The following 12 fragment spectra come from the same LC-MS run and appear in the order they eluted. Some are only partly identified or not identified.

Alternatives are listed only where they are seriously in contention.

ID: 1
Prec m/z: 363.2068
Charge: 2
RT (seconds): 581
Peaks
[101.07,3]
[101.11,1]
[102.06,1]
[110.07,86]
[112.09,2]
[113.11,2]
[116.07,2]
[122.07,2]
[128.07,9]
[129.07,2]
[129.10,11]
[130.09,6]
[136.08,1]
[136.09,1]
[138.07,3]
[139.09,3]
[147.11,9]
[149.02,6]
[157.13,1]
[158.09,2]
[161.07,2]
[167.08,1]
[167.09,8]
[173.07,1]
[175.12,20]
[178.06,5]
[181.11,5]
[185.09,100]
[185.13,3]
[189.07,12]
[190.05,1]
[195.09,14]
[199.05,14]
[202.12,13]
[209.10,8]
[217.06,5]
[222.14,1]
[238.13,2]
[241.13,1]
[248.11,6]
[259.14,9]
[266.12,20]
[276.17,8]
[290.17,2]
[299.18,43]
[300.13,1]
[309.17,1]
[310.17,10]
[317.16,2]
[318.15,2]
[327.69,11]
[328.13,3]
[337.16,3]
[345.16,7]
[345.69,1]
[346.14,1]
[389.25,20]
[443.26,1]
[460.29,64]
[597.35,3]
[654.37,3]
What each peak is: 110.07 = imm. H; 460.29 = y4; 299.18 = y5^2; 389.25 = y3; 266.12 = b3; 175.12 = y1; 195.09 = int(GH); 327.69 = y6^2; 259.14 = y2-NH3; 209.10 = int(HA); 167.09 = int(GH-CO); 276.17 = y2; 248.11 = b3-H2O; 181.11 = int(HA-CO); 654.37 = y6; 337.16 = b4; 185.13 = int(AI); 101.07 = a2; 597.35 = y5; 158.09 = y1-NH3; 129.07 = b2; 290.17 = y5-H2O^2; 238.13 = a3; 112.09 = imm. R-NH3; 443.26 = y4-NH3; 309.17 = a4; 157.13 = int(AI-CO); 222.14 = y4-NH3^2
First choice: AGHAITR
P(correct): 0.99

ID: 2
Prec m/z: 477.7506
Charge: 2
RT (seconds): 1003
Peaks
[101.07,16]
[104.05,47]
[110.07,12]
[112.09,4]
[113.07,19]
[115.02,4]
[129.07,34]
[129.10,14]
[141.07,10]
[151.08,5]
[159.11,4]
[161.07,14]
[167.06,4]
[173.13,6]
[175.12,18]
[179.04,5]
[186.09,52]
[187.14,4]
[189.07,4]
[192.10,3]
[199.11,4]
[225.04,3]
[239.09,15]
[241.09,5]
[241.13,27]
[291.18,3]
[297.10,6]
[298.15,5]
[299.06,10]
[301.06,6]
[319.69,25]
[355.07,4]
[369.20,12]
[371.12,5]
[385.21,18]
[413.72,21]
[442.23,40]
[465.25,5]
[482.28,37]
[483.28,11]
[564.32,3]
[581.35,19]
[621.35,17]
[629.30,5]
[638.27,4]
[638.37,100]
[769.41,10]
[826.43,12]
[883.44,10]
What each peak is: 638.37 = y5; 186.09 = b3; 104.05 = imm. M; 442.23 = y8^2; 482.28 = y3; 129.07 = b2; 319.69 = y5^2; 413.72 = y7^2; 581.35 = y4; 175.12 = y1; 385.21 = y6^2; 621.35 = y5-NH3; 101.07 = a2; 161.07 = int(GM-CO); 369.20 = y2; 110.07 = imm. H; 826.43 = y7; 769.41 = y6; 465.25 = y3-NH3; 112.09 = imm. R-NH3; 189.07 = int(GM); 564.32 = y4-NH3; 291.18 = y4^2
First choice: AGGMGVLH[Carbamidomethyl]R
P(correct): 0.90

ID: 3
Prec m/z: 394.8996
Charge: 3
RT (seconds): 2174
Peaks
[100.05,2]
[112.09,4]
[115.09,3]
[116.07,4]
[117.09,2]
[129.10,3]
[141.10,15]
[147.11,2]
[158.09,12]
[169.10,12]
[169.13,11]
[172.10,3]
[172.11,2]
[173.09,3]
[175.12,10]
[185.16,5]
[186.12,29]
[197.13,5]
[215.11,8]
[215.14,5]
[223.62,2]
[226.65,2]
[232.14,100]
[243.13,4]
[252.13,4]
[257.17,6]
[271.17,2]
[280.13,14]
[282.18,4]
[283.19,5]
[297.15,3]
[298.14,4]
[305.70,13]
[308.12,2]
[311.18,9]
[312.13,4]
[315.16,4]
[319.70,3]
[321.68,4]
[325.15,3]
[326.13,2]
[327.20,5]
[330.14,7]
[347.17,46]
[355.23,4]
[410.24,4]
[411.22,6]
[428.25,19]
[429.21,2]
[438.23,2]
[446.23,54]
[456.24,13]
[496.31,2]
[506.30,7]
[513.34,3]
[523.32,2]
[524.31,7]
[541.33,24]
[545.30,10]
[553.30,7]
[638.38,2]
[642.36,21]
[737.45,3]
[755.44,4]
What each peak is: 232.14 = y2; 446.23 = y4; 347.17 = y3; 541.33 = b4; 642.36 = y6; 428.25 = b3; 158.09 = y1-NH3; 169.13 = int(PV-CO); 175.12 = y1; 545.30 = y5; 311.18 = b5-NH3^2; 215.11 = y2-NH3; 524.31 = b4-NH3; 330.14 = y3-NH3; 411.22 = b3-NH3; 197.13 = int(PV); 215.14 = a2; 315.16 = int(EK[Carbamidomethyl]); 755.44 = y7; 112.09 = imm. R-NH3; 410.24 = b3-H2O; 321.68 = y6^2; 243.13 = b2; 513.34 = a4; 297.15 = int(EK[Carbamidomethyl]-H2O); 319.70 = b5^2; 429.21 = y4-NH3; 523.32 = b4-H2O; 638.38 = b5; 223.62 = y4^2; 271.17 = b4^2
First choice: IEK[Carbamidomethyl]LPVVDGR
P(correct): 0.75

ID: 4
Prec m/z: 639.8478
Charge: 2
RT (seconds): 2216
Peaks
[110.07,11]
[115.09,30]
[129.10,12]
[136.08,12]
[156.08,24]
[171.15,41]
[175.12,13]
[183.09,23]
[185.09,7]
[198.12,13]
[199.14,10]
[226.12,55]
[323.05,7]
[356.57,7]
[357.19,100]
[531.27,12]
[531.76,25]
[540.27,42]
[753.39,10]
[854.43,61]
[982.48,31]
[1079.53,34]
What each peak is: 854.43 = y7; 226.12 = int(PQ); 540.27 = y9^2; 171.15 = a2; 1079.53 = y9; 982.48 = y8; 531.76 = y9-NH3^2; 175.12 = y1; 198.12 = int(PQ-CO); 531.27 = y9-H2O^2; 136.08 = imm. Y; 753.39 = y6; 199.14 = b2
First choice: VVPQTNSLTYR at M+1
P(correct): 0.99

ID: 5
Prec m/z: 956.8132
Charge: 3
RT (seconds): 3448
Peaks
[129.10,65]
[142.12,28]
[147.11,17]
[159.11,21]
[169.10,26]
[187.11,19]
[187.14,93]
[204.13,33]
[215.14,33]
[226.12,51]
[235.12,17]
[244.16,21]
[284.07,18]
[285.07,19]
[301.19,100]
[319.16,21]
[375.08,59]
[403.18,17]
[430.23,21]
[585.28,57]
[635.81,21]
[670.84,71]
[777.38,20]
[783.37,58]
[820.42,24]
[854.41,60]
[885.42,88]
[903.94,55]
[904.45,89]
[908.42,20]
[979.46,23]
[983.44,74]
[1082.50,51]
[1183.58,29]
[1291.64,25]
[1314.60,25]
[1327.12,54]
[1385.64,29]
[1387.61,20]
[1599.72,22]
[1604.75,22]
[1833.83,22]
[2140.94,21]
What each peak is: 187.14 = a2; 983.44 = y8; 854.41 = y7; 783.37 = y6; 1327.12 = y24^2; 1082.50 = y9; 226.12 = int(PAG); 215.14 = b2; 1183.58 = y10; 1385.64 = y12; 1314.60 = y11; 1599.72 = y14; 1833.83 = y16; 908.42 = y16-H2O^2
First choice: ITPAGLKESHPHDVAMTVEAPNYYAR at M+1
P(correct): 0.90

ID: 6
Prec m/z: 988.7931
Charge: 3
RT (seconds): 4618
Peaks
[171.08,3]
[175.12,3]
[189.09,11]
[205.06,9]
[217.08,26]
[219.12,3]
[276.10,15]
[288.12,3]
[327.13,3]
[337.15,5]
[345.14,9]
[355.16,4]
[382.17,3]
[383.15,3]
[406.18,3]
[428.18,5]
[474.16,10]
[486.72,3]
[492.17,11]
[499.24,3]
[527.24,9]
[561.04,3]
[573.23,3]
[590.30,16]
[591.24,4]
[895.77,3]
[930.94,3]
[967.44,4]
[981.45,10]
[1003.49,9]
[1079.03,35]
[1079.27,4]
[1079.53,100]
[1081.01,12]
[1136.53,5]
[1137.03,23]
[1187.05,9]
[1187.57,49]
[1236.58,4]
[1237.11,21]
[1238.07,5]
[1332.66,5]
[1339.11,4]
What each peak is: 1079.53 = y19^2; 1187.57 = y21^2; 217.08 = b2; 1137.03 = y20^2; 1237.11 = y22^2; 590.30 = y5; 276.10 = int(AGM[Oxidation]); 189.09 = a2; 492.17 = b5; 981.45 = b18^2; 474.16 = b5-H2O; 1003.49 = y9; 205.06 = int(GM[Oxidation]); 345.14 = b4; 527.24 = b6-CH4SO; 428.18 = b5-CH4SO; 1332.66 = y12; 591.24 = b6; 1339.11 = y24^2; 930.94 = y16^2; 573.23 = b6-H2O; 327.13 = b4-H2O; 288.12 = b3; 175.12 = y1; 406.18 = y3
First choice: SEAGM[Oxidation]VTDPVTC[Carbamidomethyl]RPDN[Deamidated]TLAQVDALC[Carbamidomethyl]AR
P(correct): 0.90

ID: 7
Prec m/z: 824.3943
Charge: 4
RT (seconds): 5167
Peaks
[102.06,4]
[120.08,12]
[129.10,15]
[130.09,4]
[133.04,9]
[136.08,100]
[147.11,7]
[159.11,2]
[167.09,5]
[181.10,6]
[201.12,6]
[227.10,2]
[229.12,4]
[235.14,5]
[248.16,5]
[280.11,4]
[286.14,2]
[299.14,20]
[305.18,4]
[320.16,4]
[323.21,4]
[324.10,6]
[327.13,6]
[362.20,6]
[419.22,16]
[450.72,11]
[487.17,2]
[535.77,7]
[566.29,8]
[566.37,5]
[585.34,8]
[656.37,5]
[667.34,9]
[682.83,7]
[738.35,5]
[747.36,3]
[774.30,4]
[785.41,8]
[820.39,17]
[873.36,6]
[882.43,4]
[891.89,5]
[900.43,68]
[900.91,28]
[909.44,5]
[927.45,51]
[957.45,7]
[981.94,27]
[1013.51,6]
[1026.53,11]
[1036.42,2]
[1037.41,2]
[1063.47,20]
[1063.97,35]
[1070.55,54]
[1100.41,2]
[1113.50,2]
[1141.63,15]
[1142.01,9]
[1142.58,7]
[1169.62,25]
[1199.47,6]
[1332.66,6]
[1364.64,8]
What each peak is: 136.08 = imm. Y; 900.43 = b8; 1070.55 = b10; 927.45 = y9; 1063.97 = y18^2 13C; 981.94 = y17^2; 1169.62 = b11; 299.14 = int(YY-CO); 1063.47 = y18^2; 820.39 = y15^2; 419.22 = y5; 129.10 = y1-H2O; 1141.63 = a11; 120.08 = imm. F; 450.72 = b8^2; 1026.53 = y10; 133.04 = imm. C(cam); 667.34 = y7; 785.41 = b7; 1364.64 = y13; 566.29 = y6; 585.34 = b5; 535.77 = b10^2; 957.45 = b16-NH3^2; 147.11 = y1; 682.83 = y13^2; 201.12 = b2; 324.10 = int(YC[Carbamidomethyl]); 1013.51 = b9; 327.13 = int(YY); 362.20 = y4; 738.35 = y14-NH3^2; 891.89 = y16-NH3^2; 909.44 = y9-H2O; 248.16 = y2; 656.37 = b6; 305.18 = y3; 102.06 = imm. E; 320.16 = int(GVY); 229.12 = int(VE); 130.09 = y1-NH3; 882.43 = b8-H2O; 286.14 = int(DLG); 487.17 = int(YYC[Carbamidomethyl])
First choice: ISRVEAEDLGVYYC[Carbamidomethyl]FQGSH[Carbamidomethyl]VPYTFGGGTK
P(correct): 0.70

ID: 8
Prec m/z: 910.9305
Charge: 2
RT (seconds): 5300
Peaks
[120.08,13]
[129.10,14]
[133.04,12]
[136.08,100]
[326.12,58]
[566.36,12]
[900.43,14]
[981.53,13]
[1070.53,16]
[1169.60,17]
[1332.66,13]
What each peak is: 136.08 = imm. Y; 1169.60 = b11; 1070.53 = b10; 900.43 = b8; 120.08 = imm. F; 1332.66 = b12; 133.04 = imm. C(cam)
First choice: ISRVEAEDLGVYYC[Carbamidomethyl]F
P(correct): 0.90

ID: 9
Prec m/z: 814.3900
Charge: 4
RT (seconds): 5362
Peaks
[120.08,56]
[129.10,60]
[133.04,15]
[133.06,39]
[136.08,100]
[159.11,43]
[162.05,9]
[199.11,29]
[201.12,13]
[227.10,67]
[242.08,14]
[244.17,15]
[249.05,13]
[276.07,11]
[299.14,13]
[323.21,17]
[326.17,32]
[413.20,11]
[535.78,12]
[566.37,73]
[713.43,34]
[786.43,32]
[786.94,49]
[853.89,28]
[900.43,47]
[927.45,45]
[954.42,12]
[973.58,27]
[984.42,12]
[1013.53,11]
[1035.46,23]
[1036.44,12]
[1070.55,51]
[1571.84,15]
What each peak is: 136.08 = imm. Y; 129.10 = y1-H2O; 120.08 = imm. F; 1070.55 = b10; 900.43 = b8; 927.45 = y9; 1035.46 = y18^2; 133.04 = imm. C(cam); 201.12 = b2; 535.78 = b10^2; 1013.53 = b9
First choice: ISRVEAEDLGIYYC[Carbamidomethyl]FQ[Deamidated]GSHVPYTFGGGTK at M+2
P(correct): 0.55

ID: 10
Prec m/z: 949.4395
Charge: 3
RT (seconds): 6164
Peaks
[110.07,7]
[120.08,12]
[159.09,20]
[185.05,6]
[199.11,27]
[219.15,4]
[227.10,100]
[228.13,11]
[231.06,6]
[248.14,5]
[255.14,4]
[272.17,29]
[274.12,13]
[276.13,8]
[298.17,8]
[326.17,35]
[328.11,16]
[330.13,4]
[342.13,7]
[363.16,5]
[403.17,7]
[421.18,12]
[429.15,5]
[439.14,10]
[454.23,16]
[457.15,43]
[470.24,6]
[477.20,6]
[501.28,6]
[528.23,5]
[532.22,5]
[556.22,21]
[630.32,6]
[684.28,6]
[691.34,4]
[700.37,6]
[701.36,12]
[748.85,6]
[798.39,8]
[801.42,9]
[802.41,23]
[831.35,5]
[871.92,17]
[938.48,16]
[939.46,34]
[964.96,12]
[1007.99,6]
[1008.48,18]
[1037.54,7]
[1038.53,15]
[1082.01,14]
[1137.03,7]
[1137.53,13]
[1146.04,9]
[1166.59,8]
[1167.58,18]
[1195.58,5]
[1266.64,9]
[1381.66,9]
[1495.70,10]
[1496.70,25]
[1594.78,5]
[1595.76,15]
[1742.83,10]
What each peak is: 227.10 = int(PE); 457.15 = b4; 326.17 = int(PEV); 939.46 = y8; 272.17 = y2; 199.11 = int(PE-CO); 1496.70 = y13; 802.41 = y7; 556.22 = b5; 159.09 = imm. W; 1008.48 = y17^2; 1167.58 = y10; 871.92 = y15^2; 454.23 = int(PEVQ); 328.11 = b3; 1595.76 = y14; 1038.53 = y9; 1082.01 = y18^2; 1137.53 = y19-NH3^2; 274.12 = int(SW); 964.96 = y16^2; 421.18 = int(FSW); 120.08 = imm. F; 701.36 = y6; 228.13 = int(VQ); 1742.83 = y15; 439.14 = b4-H2O; 1266.64 = y11; 1381.66 = y12; 1146.04 = y19^2; 798.39 = y14^2; 276.13 = int(QF); 110.07 = imm. H; 403.17 = int(FSW-H2O); 342.13 = int(DPE); 1137.03 = y19-H2O^2; 231.06 = b2; 748.85 = y13^2; 630.32 = y5; 501.28 = y4; 477.20 = int(FVDD); 470.24 = y8^2; 684.28 = b6; 831.35 = b7; 1195.58 = y20^2; 248.14 = int(QF-CO); 363.16 = int(QFS); 528.23 = a5; 255.14 = y2-NH3; 691.34 = y12^2; 330.13 = int(VDD)
First choice: DDPEVQFSWFVDDVEVHTAQ[Deamidated]TQPR
P(correct): 0.95

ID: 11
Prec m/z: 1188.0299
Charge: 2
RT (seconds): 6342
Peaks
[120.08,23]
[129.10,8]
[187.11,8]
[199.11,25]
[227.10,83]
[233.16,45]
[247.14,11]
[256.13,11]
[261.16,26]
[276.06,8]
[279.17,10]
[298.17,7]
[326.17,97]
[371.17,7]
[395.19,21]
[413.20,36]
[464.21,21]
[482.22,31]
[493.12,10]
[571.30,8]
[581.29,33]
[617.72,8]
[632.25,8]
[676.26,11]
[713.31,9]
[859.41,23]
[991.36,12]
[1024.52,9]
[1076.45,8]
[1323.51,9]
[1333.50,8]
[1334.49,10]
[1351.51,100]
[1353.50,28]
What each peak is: 1351.51 = b11; 326.17 = int(VPE); 413.20 = int(PEVS); 261.16 = y2-H2O; 120.08 = imm. F; 991.36 = b8; 676.26 = b11^2; 1334.49 = b11-NH3; 493.12 = b4; 279.17 = y2; 1323.51 = a11; 1024.52 = y9; 1333.50 = b11-H2O; 632.25 = int(PC[Carbamidomethyl]IC[Carbamidomethyl]T); 276.06 = b2; 617.72 = b10-H2O^2; 371.17 = int(PC[Carbamidomethyl]I); 298.17 = int(TVP)
First choice: DC[Carbamidomethyl]GC[Carbamidomethyl]KPC[Carbamidomethyl]IC[Carbamidomethyl]TVPEVSSVFIF
P(correct): 0.90

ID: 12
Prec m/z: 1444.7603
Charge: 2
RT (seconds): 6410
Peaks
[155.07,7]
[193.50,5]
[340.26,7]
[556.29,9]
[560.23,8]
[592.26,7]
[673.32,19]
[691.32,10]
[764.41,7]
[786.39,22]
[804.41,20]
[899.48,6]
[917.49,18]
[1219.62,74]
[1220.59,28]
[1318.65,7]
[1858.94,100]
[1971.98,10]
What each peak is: 1858.94 = y19; 1219.62 = y12; 786.39 = b7-H2O; 804.41 = b7; 673.32 = b6-H2O; 917.49 = b8; 691.32 = b6; 764.41 = y7; 899.48 = b8-H2O
First choice: LTFDDVLLLPAASDVVPATADTSSQLTK
P(correct): 0.90

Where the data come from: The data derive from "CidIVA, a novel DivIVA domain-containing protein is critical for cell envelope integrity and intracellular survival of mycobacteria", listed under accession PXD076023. The study examines the function of DivIVA-domain proteins of Mycobacterium smegmatis, here the interaction partners of Msm5083 in lipid biogenesis. Anti-FLAG immunoprecipitates from a strain expressing 3XFLAG-tagged Msm5083 and from a control strain carrying the empty 3XFLAG vector, both grown 12 h, were compared in four biological replicates each. Recorded for this sample: organism: Mycobacterium smegmatis; material: cell lysate immunoprecipitate; treatment: anti-FLAG pull-down; time: 12 h growth. The peptides come from proteins digested with trypsin. Note that the data were acquired on orbitrap with HCD fragmentation.